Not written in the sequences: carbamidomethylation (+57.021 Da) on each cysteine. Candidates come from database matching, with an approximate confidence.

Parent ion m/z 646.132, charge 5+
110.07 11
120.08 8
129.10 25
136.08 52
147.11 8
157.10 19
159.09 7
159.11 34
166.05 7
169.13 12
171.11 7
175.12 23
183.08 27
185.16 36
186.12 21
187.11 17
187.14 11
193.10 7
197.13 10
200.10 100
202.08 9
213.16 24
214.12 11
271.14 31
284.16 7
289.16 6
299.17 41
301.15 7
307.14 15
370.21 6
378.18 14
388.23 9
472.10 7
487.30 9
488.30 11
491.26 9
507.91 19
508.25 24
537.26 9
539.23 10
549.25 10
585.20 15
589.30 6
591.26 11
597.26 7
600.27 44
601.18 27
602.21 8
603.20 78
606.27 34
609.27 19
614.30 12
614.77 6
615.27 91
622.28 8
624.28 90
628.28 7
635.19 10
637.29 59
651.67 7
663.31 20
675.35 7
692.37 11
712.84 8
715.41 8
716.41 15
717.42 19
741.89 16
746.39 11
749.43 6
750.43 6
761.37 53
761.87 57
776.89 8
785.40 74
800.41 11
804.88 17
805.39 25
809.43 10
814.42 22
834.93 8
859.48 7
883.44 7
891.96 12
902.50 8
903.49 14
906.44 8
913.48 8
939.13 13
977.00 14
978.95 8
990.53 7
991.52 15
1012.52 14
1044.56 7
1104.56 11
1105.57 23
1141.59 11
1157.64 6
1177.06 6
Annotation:
110.07 → immonium H
129.10 → y_1-H2O
136.08 → immonium Y
147.11 → y_1
183.08 → b_2-NH3
200.10 → b_2
284.16 → int. SPV
299.17 → b_3
307.14 → y_2
370.21 → int. QIGA
378.18 → y_3
491.26 → y_4
507.91 → y_13^3
508.25 → y_13^3 isotope
549.25 → y_9^2
663.31 → y_11^2
712.84 → y_12^2
761.37 → y_13^2
761.87 → y_13^2 isotope
800.41 → y_7
804.88 → y_14^2
805.39 → y_14^2 isotope
939.13 → y_26^3
978.95 → y_18^2
1157.64 → b_11
Matches:
* AQVIVLNHPGQIGAGYSPVLDCHTAHIACK: high
Modifications: only the fixed ones; Chemical formula: C141H224N42O41S2; Calculated monoisotopic mass: 3225.6176 Da; Intensity explained: 31%; Bond coverage: 15 of 29; Observed mass: 3225.624 Da; Residues whose order the peaks leave open: A1-Q2, V5-Q11, G13-Y16, L20-D21, C22-H23, T24-H26

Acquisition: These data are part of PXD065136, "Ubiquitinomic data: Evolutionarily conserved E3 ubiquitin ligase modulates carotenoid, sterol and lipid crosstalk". Origin (species): Phaffia rhodozyma. Sample conditions: strain: CBS 6938; genotype: wild type; material: cells; time: 12 h culture; extract: K-ε-GG ubiquitin remnant peptide enrichment. Proteins were subjected to digestion with trypsin. Note that the data were acquired on Q Exactive HF-X with HCD fragmentation.